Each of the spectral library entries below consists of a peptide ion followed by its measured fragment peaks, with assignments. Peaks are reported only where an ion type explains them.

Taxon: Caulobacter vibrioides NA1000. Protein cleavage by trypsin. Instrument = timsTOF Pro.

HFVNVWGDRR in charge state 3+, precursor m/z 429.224
241.112[14] b4-17^2
257.138[74] a2
285.133[24] b2
314.190[56] y2-17
329.154[14] int(GDR)
331.218[47] y2
359.135[14] int(WGD)
361.183[93] int(FVN)
366.189[28] b3-18
384.202[30] b3
486.242[59] y4-17
574.805[81] y9^2
597.313[23] b5
689.352[41] y5
771.380[32] y6-17
885.433[39] y7-17
902.460[29] y7
1001.523[100] y8
P(correct): 99%

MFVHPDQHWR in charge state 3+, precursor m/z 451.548
237.132[6] int(VH)
251.121[19] a2
296.148[10] int(HW-28)
324.145[3] int(HW)
341.144[3] int(PDQ)
344.172[5] y2-17
361.198[16] y2
384.202[22] int(FVH)
478.199[4] int(HPDQ)
481.231[9] y3-17
488.229[9] y7^2
498.253[5] y3
609.288[23] y4-17
626.316[31] y4
664.281[6] int(PDQHW)
724.310[5] y5-17
820.383[13] y6-18
838.391[100] y6
957.441[39] y7-18
975.448[25] y7
P(correct): 99%